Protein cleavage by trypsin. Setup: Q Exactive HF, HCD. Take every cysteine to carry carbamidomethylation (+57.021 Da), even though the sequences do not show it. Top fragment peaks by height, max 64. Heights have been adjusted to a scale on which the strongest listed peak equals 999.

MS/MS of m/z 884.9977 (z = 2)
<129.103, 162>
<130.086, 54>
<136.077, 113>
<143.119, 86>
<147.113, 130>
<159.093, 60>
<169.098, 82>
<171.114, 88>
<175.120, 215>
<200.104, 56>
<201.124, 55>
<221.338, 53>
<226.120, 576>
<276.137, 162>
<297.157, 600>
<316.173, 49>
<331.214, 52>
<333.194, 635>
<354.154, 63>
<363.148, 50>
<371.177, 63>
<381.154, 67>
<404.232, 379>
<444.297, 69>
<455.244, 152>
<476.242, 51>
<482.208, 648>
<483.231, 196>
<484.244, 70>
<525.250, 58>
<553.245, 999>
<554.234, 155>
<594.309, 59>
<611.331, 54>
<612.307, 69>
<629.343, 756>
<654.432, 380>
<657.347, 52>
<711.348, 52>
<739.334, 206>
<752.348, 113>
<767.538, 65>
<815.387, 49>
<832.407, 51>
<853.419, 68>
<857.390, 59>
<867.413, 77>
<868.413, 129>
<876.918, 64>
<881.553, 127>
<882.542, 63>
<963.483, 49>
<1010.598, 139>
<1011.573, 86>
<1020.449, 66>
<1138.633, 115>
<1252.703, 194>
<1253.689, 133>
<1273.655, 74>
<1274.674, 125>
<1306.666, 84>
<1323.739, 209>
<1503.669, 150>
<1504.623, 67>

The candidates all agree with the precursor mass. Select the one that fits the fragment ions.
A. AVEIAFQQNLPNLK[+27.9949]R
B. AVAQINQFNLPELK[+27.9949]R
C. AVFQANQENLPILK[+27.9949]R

C (AVFQANQENLPILK[+27.9949]R).

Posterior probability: 0.90
Peak labels:
mz,ion
143.12,a2
171.11,b2
175.12,y1
331.21,y2
444.30,y3
654.43,y5
881.55,y7
1010.60,y8
1252.70,y10
1323.74,y11